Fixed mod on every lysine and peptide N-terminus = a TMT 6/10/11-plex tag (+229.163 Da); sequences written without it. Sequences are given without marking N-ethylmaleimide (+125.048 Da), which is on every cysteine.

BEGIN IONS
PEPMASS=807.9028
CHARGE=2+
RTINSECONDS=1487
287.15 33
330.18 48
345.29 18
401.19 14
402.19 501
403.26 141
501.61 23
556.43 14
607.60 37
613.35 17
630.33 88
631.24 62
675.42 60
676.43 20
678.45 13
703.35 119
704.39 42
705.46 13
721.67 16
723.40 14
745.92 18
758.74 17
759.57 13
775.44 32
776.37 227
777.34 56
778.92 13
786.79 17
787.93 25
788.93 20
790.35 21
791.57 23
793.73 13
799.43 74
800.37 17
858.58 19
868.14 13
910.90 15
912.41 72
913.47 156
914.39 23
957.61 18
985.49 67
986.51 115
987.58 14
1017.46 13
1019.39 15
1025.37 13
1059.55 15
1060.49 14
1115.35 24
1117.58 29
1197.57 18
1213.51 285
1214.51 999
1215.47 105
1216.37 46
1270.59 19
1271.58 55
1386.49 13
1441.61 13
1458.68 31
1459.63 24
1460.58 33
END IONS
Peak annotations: y6+ at 630.33, y9+ at 912.41, y12+ at 1213.51, b1+ at 287.15, b2+ at 402.19, b5+ at 703.35, b8+ at 985.49, a5+ at 675.42, b2+ isotope at 403.26, b5+ isotope at 704.39
Peptide candidates:
1. GDPGFPGQPGM(+15.99)PGR [likely]
2. GDPGFPGQPGMP(+15.99)GR [unlikely]
These differ only in where the modification sits.
Protein match: Collagen alpha-1(IV) chain (Col4a1, P02463)
Location: 544-557
Protein's organism: Mus musculus
Observed mass: 1613.791 Da

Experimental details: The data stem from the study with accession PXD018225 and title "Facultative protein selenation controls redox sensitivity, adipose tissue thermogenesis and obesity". The origin of the sample is Mus musculus. Protein digestion was performed with trypsin. Mass spectrometer: LTQ Orbitrap Velos. Fragmentation method: CID. Fragment masses are of low resolution, good to about 0.5 m/z.